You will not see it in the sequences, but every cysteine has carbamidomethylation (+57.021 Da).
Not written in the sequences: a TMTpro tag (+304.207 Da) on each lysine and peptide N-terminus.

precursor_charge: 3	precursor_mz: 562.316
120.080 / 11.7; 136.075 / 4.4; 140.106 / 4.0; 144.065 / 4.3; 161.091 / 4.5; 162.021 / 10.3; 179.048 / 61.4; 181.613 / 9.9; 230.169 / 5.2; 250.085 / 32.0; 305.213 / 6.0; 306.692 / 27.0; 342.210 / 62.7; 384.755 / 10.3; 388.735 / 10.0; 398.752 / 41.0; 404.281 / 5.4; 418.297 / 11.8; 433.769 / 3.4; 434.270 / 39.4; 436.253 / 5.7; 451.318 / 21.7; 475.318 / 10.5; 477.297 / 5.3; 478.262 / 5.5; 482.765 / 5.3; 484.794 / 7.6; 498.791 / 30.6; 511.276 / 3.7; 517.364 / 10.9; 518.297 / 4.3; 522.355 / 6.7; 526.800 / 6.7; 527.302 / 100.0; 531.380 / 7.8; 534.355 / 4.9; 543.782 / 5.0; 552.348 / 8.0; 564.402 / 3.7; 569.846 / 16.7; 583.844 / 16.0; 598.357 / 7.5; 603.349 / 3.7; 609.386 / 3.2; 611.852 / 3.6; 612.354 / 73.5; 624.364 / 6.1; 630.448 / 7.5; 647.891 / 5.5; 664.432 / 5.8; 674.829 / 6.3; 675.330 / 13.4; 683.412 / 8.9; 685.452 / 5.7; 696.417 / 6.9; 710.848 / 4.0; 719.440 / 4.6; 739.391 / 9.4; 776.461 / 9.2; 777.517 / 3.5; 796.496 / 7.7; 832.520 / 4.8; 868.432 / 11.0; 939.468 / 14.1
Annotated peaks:
179.048  y1
250.085  y2
404.281  b1
475.318  b2
306.692  b3(2+)
683.412  b4
342.210  b4(2+)
796.496  b5
398.752  b5(2+)
434.270  b6(2+)
498.791  b7(2+)
527.302  b8(2+)
583.844  b9(2+)
612.354  b10(2+)
518.297  b8-H2O(2+)
603.349  b10-H2O(2+)
305.213  intact tag
Best hit: VAHALAEGLGVIAC (secure)
PTMs: only the fixed ones | Formula: C68[13C]7H126N18[15N]2O21S | Calculated mass: 1683.9303 Da | Protein match: Triosephosphate isomerase (TPI1, P60174) | Location: 114-127 | Specificity: one end was not made by the enzyme

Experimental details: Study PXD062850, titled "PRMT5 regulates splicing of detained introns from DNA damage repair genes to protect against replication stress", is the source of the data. Organism: Homo sapiens. Sample conditions: material: Merkel cell carcinoma cells. The proteins underwent trypsin digestion. Fragmentation: HCD; instrument: Orbitrap Eclipse.